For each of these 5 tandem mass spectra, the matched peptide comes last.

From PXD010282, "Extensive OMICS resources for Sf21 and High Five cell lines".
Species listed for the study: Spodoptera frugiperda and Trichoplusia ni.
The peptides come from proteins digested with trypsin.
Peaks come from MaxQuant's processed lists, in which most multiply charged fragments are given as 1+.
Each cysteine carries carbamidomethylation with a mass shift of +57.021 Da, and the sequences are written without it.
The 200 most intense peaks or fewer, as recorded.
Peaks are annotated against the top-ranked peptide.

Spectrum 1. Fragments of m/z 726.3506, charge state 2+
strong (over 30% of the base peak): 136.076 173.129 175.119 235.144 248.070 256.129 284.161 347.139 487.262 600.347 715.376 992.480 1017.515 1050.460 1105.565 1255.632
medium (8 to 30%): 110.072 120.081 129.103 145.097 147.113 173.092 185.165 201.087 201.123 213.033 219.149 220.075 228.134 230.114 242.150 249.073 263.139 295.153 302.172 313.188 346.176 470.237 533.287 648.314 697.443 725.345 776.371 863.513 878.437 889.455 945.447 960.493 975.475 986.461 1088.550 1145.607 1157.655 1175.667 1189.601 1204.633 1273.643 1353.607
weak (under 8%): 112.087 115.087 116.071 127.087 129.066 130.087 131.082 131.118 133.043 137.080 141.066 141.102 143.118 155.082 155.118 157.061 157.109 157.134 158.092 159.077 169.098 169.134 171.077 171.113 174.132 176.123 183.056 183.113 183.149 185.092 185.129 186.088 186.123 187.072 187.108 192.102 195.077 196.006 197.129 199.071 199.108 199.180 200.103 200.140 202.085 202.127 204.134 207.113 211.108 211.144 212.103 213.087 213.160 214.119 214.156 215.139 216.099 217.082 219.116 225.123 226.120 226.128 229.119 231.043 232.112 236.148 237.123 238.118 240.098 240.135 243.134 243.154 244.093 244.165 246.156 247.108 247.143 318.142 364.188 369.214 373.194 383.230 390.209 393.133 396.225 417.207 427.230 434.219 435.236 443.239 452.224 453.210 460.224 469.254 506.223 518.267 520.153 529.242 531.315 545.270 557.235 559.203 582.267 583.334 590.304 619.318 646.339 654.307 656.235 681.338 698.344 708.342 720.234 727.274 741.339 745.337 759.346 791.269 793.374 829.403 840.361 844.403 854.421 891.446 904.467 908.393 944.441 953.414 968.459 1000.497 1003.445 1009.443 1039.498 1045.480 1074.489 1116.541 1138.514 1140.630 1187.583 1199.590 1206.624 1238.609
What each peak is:
175.12	y1+
390.21	y3+
487.26	y4+
600.35	y5+
715.38	y6+
878.44	y7+
992.48	y8+
1105.57	y9+
1204.63	y10+
248.07	b2+
347.14	b3+
460.22	b4+
157.11	y1-H2O+
158.09	y1-NH3+
469.25	y4-H2O+
470.24	y4-NH3+
698.34	y6-NH3+
557.24	b5-NH3+
220.08	a2+
373.19	internal CVI
506.22	internal INYD
112.09	immonium R-NH3
133.04	immonium C(cam)
136.08	immonium Y
137.08	immonium Y 13C
176.12	y1+ 13C
249.07	b2+ 13C
Potential peptides:
1. SCVINYDLPTNR (almost certain)
Theoretical neutral mass: 1450.6875 Da
Measured neutral mass: 1450.687 Da

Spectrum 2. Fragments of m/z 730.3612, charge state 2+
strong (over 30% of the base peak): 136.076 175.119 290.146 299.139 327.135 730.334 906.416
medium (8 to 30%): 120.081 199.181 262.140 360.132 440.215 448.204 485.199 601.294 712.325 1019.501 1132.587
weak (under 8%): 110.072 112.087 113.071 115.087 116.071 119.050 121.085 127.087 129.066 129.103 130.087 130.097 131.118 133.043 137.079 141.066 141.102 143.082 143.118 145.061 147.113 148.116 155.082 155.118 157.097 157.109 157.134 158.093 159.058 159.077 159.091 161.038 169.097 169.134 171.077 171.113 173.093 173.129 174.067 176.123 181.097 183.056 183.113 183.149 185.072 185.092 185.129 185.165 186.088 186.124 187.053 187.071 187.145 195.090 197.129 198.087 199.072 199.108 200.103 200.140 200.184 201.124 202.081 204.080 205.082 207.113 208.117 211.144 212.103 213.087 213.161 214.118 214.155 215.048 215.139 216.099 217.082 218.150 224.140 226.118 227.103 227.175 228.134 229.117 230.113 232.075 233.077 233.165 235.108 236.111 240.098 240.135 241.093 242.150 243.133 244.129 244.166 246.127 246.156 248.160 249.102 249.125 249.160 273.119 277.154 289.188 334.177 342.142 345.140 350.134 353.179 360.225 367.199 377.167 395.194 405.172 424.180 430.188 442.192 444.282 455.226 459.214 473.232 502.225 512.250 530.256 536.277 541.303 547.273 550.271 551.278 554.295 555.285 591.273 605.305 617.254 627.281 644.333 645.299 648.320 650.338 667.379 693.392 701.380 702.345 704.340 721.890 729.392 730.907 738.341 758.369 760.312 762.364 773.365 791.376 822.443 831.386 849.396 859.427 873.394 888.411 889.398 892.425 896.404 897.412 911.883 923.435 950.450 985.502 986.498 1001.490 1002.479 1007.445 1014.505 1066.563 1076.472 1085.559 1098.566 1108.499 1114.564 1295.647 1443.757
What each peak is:
147.11	y1+
262.14	y2+
377.17	y3+
448.20	y4+
547.27	y5+
648.32	y6+
762.36	y7+
849.40	y8+
906.42	y9+
1019.50	y10+
1132.59	y11+
1295.65	y12+
327.14	b2+
440.22	b3+
129.10	y1-H2O+
130.09	y1-NH3+
244.13	y2-H2O+
831.39	y8-H2O+
888.41	y9-H2O+
889.40	y9-NH3+
1001.49	y10-H2O+
1002.48	y10-NH3+
299.14	a2+
143.12	internal LG-CO
145.06	internal GS
159.08	internal AD-CO
171.11	internal LG
173.13	internal TV-CO
183.11	internal TV-H2O
187.07	internal AD
198.09	internal NT-H2O
199.18	internal LL-CO
201.12	internal TV
202.08	internal SN
216.10	internal NT
227.18	internal LL
249.16	internal YL-CO
277.15	internal YL
136.08	immonium Y
137.08	immonium Y 13C
148.12	y1+ 13C
200.18	internal LL-CO 13C
Potential peptides:
1. YYLLGSNTVADDK with an M+1 precursor (almost certain)
Theoretical neutral mass: 1457.7038 Da
Measured neutral mass: 1458.708 Da (M+1 peak)

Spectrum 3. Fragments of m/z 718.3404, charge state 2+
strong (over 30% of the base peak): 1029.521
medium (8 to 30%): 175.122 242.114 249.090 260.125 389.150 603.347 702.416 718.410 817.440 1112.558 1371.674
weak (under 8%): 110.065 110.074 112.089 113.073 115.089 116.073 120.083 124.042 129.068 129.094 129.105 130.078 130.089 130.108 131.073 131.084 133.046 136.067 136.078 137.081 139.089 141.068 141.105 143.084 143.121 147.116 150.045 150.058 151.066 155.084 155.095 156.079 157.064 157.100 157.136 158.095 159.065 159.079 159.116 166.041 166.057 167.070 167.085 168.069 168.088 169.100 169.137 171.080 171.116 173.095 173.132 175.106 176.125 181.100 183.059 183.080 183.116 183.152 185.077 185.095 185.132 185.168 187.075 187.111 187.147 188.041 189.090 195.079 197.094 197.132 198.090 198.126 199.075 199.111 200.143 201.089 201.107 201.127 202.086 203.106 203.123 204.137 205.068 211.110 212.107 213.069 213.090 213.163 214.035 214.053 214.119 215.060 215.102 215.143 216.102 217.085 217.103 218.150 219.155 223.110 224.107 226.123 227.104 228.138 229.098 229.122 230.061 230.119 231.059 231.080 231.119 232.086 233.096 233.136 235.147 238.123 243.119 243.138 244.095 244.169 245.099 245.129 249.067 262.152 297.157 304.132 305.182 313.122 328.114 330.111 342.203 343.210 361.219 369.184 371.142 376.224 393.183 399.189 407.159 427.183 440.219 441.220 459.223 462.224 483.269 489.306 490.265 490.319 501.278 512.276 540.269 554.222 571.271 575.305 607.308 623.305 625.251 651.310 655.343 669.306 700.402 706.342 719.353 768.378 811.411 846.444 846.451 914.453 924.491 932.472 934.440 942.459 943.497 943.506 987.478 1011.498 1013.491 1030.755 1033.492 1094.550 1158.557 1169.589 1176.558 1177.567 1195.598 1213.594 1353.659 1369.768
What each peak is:
175.12	y1+
262.15	y2+
361.22	y3+
490.27	y4+
603.35	y5+
702.42	y6+
817.44	y7+
932.47	y8+
1029.52	y9+
1176.56	y10+
159.08	b2+
260.13	b3+
407.16	b4+
158.10	y1-NH3+
245.13	y2-NH3+
343.21	y3-H2O+
914.45	y8-H2O+
1011.50	y9-H2O+
1112.56	y10-CH4SO+
1158.56	y10-H2O+
141.07	b2-H2O+
242.11	b3-H2O+
389.15	b4-H2O+
131.08	a2+
215.10	internal DV
231.08	internal TM[Oxidation]-H2O
249.09	internal TM[Oxidation]
328.11	internal PDD
342.20	internal VLE
427.18	internal PDDV
540.27	internal PDDVL
669.31	internal PDDVLE
112.09	immonium R-NH3
176.13	y1+ 13C
232.09	internal TM[Oxidation]-H2O 13C
243.12	b3-H2O+ 13C
1177.57	y10+ 13C
Potential peptides:
1. SATM[Oxidation]PDDVLEVSR (almost certain)
Theoretical neutral mass: 1434.6661 Da
Measured neutral mass: 1434.666 Da

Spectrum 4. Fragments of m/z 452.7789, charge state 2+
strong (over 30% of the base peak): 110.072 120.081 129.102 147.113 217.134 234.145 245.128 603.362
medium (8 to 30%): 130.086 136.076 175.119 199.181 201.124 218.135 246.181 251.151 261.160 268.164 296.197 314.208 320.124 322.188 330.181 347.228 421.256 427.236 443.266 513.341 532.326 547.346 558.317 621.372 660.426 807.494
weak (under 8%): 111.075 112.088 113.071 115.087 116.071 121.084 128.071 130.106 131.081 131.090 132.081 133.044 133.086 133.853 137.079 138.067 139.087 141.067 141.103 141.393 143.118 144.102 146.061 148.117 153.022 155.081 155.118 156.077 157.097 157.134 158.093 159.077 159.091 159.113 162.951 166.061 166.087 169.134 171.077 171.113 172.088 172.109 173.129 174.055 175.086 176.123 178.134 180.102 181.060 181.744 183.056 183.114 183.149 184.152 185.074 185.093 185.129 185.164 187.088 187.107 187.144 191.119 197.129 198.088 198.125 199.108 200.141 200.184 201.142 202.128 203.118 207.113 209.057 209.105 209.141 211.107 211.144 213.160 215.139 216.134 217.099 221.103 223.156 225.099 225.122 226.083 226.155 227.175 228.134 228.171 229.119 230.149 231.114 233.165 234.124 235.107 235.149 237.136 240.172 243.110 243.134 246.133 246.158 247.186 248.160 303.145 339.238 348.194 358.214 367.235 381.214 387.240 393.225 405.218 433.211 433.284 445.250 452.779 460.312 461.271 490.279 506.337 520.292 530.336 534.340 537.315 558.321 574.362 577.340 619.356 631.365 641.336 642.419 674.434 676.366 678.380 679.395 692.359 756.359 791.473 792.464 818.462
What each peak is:
147.11	y1+
234.15	y2+
347.23	y3+
460.31	y4+
547.35	y5+
660.43	y6+
807.49	y7+
245.13	b2+
358.21	b3+
445.25	b4+
558.32	b5+
129.10	y1-H2O+
130.09	y1-NH3+
216.13	y2-H2O+
642.42	y6-H2O+
427.24	b4-H2O+
217.13	a2+
530.34	a5+
452.78	p++
173.13	internal LS-CO
183.11	internal LS-H2O
199.18	internal LI-CO
201.12	internal LS
227.18	internal LI
233.17	internal FL-CO
261.16	internal FL
296.20	internal LSL-H2O
314.21	internal LSL
330.18	internal FLS-H2O
348.19	internal FLS
120.08	immonium F
121.08	immonium F 13C
130.11	y1-H2O+ 13C
131.09	y1-NH3+ 13C
148.12	y1+ 13C
200.18	internal LI-CO 13C
202.13	internal LS 13C
218.14	a2+ 13C
235.15	y2+ 13C
246.13	b2+ 13C
Potential peptides:
1. PFLSLISK (almost certain)
Theoretical neutral mass: 903.5430 Da
Measured neutral mass: 903.543 Da

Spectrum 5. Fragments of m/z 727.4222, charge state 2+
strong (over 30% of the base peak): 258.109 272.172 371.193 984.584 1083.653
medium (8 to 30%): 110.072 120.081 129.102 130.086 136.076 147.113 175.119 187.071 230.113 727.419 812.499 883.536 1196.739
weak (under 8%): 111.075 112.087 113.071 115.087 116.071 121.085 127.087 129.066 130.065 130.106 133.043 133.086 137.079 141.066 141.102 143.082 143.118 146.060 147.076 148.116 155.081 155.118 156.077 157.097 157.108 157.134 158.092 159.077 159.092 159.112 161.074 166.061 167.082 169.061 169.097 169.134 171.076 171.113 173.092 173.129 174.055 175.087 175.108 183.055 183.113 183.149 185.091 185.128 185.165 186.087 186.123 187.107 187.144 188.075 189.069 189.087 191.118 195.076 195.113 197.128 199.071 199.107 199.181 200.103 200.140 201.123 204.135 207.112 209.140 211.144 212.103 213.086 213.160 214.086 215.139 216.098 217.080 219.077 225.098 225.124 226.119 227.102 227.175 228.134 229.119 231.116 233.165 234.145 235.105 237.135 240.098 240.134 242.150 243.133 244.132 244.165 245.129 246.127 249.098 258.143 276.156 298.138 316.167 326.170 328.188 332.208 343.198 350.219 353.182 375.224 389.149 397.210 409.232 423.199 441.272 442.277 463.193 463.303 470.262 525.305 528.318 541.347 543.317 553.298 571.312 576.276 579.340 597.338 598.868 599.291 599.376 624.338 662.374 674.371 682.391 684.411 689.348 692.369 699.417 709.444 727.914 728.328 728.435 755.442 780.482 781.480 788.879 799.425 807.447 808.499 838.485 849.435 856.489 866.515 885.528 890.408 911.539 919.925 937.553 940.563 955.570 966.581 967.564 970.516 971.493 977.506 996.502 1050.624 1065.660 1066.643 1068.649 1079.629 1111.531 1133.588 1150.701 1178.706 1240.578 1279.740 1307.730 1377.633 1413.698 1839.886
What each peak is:
147.11	y1+
276.16	y2+
375.22	y3+
543.32	y5+
699.42	y6+
812.50	y7+
883.54	y8+
442.28	y8++
984.58	y9+
1083.65	y10+
1196.74	y11+
598.87	y11++
187.07	b2+
258.11	b3+
371.19	b4+
470.26	b5+
571.31	b6+
911.54	b9+
1079.63	b11+
1307.73	b13+
129.10	y1-H2O+
130.09	y1-NH3+
258.14	y2-H2O+
525.31	y5-H2O+
682.39	y6-NH3+
866.52	y8-NH3+
966.58	y9-H2O+
967.56	y9-NH3+
169.06	b2-H2O+
240.10	b3-H2O+
353.18	b4-H2O+
553.30	b6-H2O+
624.34	b7-H2O+
159.08	a2+
230.11	a3+
343.20	a4+
1279.74	a13+
727.42	p++
115.09	internal AA-CO
141.10	internal PA-CO
143.08	internal AA
143.12	internal AV-CO
155.08	internal TA-H2O
157.13	internal AL-CO
169.10	internal PA
171.11	internal AV
173.09	internal TA
173.13	internal VT-CO
183.11	internal VT-H2O
185.13	internal AL
185.17	internal LV-CO
201.12	internal VT
213.16	internal LV
229.12	internal VE
397.21	internal PAVE
112.09	immonium R-NH3
130.11	y1-H2O+ 13C
148.12	y1+ 13C
188.08	b2+ 13C
231.12	a3+ 13C
727.91	p++ 13C
Potential peptides:
1. [Formyl]-SAALVTALRPAVEK (highly likely)
Theoretical neutral mass: 1452.8300 Da
Measured neutral mass: 1452.830 Da